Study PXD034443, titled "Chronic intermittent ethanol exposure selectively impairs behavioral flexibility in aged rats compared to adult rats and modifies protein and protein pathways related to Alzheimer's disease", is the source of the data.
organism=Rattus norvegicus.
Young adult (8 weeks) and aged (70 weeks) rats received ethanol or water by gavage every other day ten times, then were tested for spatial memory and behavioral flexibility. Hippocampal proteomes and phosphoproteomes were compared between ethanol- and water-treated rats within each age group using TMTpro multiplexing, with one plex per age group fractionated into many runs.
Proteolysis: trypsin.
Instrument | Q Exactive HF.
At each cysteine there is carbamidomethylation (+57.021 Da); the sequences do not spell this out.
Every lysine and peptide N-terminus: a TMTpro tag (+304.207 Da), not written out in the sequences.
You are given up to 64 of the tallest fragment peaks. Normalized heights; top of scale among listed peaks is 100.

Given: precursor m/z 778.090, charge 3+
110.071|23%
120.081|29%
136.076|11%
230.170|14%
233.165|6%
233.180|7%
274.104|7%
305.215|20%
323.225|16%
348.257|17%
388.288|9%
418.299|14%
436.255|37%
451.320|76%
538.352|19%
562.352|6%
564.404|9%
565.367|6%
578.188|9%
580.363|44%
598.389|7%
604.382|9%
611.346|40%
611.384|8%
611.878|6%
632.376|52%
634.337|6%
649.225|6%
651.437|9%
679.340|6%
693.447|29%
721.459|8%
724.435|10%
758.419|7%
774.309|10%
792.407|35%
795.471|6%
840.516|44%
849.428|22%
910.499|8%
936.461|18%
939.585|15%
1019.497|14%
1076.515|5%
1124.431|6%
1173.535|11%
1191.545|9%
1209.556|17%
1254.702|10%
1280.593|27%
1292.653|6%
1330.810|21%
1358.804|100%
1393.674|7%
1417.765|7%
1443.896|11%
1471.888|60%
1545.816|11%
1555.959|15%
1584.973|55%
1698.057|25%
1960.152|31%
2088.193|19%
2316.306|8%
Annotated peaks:
ion	m/z
y1	451.320
y2	580.363
y3	693.447
y4	840.516
y5	939.585
y7++	562.352
b1	436.255
b3	632.376
b4	792.407
b5	849.428
b6	936.461
b9	1209.556
b10	1280.593
b11	1393.674
b7-H2O	1019.497
b8-H2O	1076.515
b9-H2O	1191.545
a3	604.382
int(TGD)	274.104
imm(F)	120.081
tag ion	305.215
Leading candidate: MPVCGSTGDALVFIEK
Certainty: 99%
Alternative assignments: none
Bonds covered: 12 of 15; Precursor neutral mass: 2331.248 Da; Order taken from the database: P2-V3, T7-D9